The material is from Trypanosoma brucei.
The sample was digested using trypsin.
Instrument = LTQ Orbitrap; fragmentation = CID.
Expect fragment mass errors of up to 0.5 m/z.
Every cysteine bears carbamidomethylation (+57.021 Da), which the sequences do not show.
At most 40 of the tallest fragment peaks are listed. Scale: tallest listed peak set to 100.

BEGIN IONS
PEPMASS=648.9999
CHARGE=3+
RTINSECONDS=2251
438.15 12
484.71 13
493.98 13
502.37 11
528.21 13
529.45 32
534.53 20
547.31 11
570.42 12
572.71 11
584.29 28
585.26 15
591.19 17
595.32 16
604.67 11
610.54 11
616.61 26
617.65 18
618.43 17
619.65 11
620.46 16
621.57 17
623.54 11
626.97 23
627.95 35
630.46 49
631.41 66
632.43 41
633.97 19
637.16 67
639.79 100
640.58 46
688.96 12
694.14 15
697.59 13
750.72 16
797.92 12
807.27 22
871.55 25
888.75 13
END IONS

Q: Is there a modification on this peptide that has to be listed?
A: Yes. Modification(s): oxidation on M2.

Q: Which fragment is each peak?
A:
y13++: 616.61
b4: 528.21
b10++: 493.98
b11++ +A: 529.45
b12++ +S: 572.71
b14++ +LE: 694.14
b15++ +L: 750.72
b17++ or y8-NH3: 871.55

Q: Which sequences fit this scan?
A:
- RM(ox)SHVSTGGGASLELLEGK	near certain, 98%

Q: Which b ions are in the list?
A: b4, b10, b11, b12, b14 and b15.